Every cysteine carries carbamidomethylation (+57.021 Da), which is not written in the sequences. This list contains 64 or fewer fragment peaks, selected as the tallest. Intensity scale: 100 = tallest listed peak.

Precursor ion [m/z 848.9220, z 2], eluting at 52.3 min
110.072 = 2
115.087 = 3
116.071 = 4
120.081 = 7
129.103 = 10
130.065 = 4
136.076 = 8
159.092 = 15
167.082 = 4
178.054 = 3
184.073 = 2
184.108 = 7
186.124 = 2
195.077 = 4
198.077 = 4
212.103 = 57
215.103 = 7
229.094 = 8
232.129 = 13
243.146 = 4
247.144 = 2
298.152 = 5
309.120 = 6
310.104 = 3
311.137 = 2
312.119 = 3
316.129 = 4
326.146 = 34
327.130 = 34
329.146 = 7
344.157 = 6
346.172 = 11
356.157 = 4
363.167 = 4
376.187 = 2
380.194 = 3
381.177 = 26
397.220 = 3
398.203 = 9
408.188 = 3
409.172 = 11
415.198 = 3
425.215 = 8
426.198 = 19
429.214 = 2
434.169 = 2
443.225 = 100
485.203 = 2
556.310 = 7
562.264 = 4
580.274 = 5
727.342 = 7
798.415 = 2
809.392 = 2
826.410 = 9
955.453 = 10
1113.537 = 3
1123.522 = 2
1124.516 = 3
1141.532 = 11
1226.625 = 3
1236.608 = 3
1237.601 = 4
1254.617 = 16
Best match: KNSSYFVEWIPNNV (confidence 0.99)
Mods: none; Formula: C79H113N19O23; Mass error: +2.2 ppm; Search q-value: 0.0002; Residues whose order the peaks leave open: K1-N2, S3-Y5, N13-V14
Explained peaks:
110.072 = 2 ?
115.087 = 3 ?
116.071 = 4 ?
120.081 = 7 Imm-F
129.103 = 10 ?
130.065 = 4 ?
136.076 = 8 Imm-Y
159.092 = 15 Imm-W
167.082 = 4 ?
178.054 = 3 ?
184.073 = 2 ?
184.108 = 7 PN-CO internal
186.124 = 2 ?
195.077 = 4 ?
198.077 = 4 ?
212.103 = 57 PN internal
215.103 = 7 y2-NH3
229.094 = 8 NN internal
232.129 = 13 y2
243.146 = 4 b2
247.144 = 2 FV internal
298.152 = 5 ?
309.120 = 6 ?
310.104 = 3 ?
311.137 = 2 YF internal
312.119 = 3 ?
316.129 = 4 EW internal
326.146 = 34 PNN internal
327.130 = 34 ?
329.146 = 7 y3-NH3
344.157 = 6 ?
346.172 = 11 y3
356.157 = 4 ?
363.167 = 4 ?
376.187 = 2 FVE internal
380.194 = 3 ?
381.177 = 26 ?
397.220 = 3 ?
398.203 = 9 ?
408.188 = 3 ?
409.172 = 11 ?
415.198 = 3 VEW internal
425.215 = 8 y4-H2O
426.198 = 19 y4-NH3
429.214 = 2 EWI internal
434.169 = 2 ?
443.225 = 100 y4
485.203 = 2 SSYF internal
556.310 = 7 y5
562.264 = 4 b5-H2O
580.274 = 5 b5
727.342 = 7 b6
798.415 = 2 a7
809.392 = 2 ?
826.410 = 9 b7
955.453 = 10 b8
1113.537 = 3 a9
1123.522 = 2 b9-H2O
1124.516 = 3 b9-NH3
1141.532 = 11 b9
1226.625 = 3 a10
1236.608 = 3 b10-H2O
1237.601 = 4 b10-NH3
1254.617 = 16 b10

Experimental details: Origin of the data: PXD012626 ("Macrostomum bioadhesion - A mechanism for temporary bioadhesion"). Derived from Macrostomum lignano. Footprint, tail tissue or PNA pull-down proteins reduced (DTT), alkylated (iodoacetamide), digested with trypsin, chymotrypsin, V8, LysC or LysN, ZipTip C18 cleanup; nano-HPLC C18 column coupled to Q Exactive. Experimental condition: strain: DV1; material: tail tissue; extract: deglycosylated. Peptides were generated by digestion with Lys-N. These are HCD spectra acquired on Q Exactive.